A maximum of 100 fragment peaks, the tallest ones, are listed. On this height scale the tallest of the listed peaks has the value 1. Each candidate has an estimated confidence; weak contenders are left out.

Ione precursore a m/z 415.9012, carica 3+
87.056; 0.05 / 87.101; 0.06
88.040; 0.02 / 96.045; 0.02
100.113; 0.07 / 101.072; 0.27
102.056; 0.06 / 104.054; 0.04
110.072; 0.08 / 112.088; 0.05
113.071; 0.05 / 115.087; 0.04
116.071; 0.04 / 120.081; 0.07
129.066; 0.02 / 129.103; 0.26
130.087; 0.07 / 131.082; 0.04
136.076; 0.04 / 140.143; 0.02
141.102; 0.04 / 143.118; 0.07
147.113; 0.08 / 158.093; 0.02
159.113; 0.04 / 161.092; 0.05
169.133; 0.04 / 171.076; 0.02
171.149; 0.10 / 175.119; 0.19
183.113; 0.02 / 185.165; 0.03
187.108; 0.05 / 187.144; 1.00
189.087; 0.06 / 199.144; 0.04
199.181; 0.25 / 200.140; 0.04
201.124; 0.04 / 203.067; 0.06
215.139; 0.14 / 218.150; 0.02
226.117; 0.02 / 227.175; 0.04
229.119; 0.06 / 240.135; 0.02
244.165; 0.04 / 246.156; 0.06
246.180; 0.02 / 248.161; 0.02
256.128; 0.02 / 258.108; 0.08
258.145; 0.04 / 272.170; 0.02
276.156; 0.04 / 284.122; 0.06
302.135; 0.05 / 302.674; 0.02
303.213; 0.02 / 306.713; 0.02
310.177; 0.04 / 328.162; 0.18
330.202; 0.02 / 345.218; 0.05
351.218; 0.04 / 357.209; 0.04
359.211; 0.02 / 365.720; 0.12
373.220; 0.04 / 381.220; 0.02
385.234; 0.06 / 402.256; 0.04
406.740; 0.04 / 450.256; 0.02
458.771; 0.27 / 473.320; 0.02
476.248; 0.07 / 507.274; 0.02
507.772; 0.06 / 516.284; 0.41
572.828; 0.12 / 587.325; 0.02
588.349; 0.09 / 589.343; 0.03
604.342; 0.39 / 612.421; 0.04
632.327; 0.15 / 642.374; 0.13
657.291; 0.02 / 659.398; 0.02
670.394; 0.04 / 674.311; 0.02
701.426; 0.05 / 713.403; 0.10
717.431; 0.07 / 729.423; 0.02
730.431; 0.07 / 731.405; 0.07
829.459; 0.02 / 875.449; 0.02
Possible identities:
1. TLDSVAKERAR, 0.99
PTMs: none; Formula: C51H92N18O18; Calculated mass: 1244.6837 Da; Intensity explained: 44%; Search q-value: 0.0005; Protein match: Prelamin-A/C (LMNA, P02545); Residues: 91-101; Protein's organism: Homo sapiens; Neutral mass: 1244.682 Da
Labelled peaks: 88.040: imm. D, 102.056: imm. E, 112.088: imm. R-NH3, 158.093: y(1)-NH3, 175.119: y(1), 187.144: a(2), 215.139: b(2), 240.135: internal-SVA-H2O, 246.156: y(2), 258.145: internal-SVA, 284.122: internal-DSV-H2O, 302.135: internal-DSV, 330.202: y(5)^2, 357.209: y(6)-NH3^2, 365.720: y(6)^2, 385.234: y(3)-NH3, 402.256: y(3), 406.740: y(7)-NH3^2, 450.256: y(8)-NH3^2, 458.771: y(8)^2, 507.274: y(9)-H2O^2, 507.772: y(9)-NH3^2, 516.284: y(9)^2, 572.828: y(10)^2, 642.374: y(5)-NH3, 659.398: y(5), 713.403: y(6)-NH3, 730.431: y(6)

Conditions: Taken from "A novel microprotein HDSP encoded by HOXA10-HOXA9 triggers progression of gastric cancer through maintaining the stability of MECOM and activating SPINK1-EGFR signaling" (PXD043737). The sample under study is from Homo sapiens. Digested with trypsin. These are HCD spectra acquired on Q Exactive HF.